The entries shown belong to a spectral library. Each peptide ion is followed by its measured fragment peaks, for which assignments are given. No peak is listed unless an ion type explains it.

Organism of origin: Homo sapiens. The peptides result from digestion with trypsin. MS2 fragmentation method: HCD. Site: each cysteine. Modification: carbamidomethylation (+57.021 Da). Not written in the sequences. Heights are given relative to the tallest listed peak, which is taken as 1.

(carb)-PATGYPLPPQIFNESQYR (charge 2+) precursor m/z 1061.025
136.075 / 0.028 [immonium Y], 141.066 / 0.083 [b1], 175.118 / 0.033 [y1], 183.148 / 0.080 [int. PL-CO], 211.145 / 0.062 [int. PL], 212.102 / 0.204 [b2], 285.154 / 0.037 [a3], 295.140 / 0.185 [b3-H2O]
313.150 / 0.135 [b3], 323.170 / 0.039 [int. PPQ], 352.161 / 1.000 [b4-H2O], 370.172 / 0.647 [b4], 505.237 / 0.044 [a5], 533.238 / 0.213 [b5], 553.268 / 0.077 [y4], 630.288 / 0.114 [b6]
689.840 / 0.932 [y11²⁺], 794.910 / 0.144 [y13²⁺], 796.357 / 0.029 [y6], 876.434 / 0.077 [y14²⁺], 943.423 / 0.103 [y7], 1378.674 / 0.741 [y11], 1588.809 / 0.691 [y13]
Reliability: 0.99

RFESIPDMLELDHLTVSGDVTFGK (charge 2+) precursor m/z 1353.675
110.071 / 0.297 [immonium H], 351.201 / 0.112 [y3], 452.247 / 0.400 [y4], 551.319 / 0.532 [y5], 633.335 / 0.468 [b5], 666.346 / 0.108 [y6], 723.363 / 0.198 [y7], 792.384 / 0.111 [b13²⁺]
810.397 / 0.744 [y8], 845.413 / 0.835 [b7], 890.440 / 0.201 [b15-H2O²⁺], 909.458 / 0.300 [y9], 1010.515 / 0.478 [y10], 1078.512 / 0.317 [b19²⁺], 1089.538 / 0.142 [b9], 1128.052 / 0.197 [b20²⁺]
1129.057 / 0.209 [y21-NH3²⁺], 1170.062 / 0.362 [b21-NH3²⁺], 1178.583 / 0.153 [b21²⁺], 1218.574 / 0.197 [b10], 1243.604 / 0.098 [b22-NH3²⁺], 1260.654 / 0.816 [y12], 1331.650 / 0.191 [b11], 1344.677 / 0.709 [precursor-H2O²⁺]
1446.688 / 1.000 [b12], 1696.807 / 0.110 [b14], 1861.919 / 0.187 [y17], 2156.027 / 0.103 [b19]
Reliability: 0.99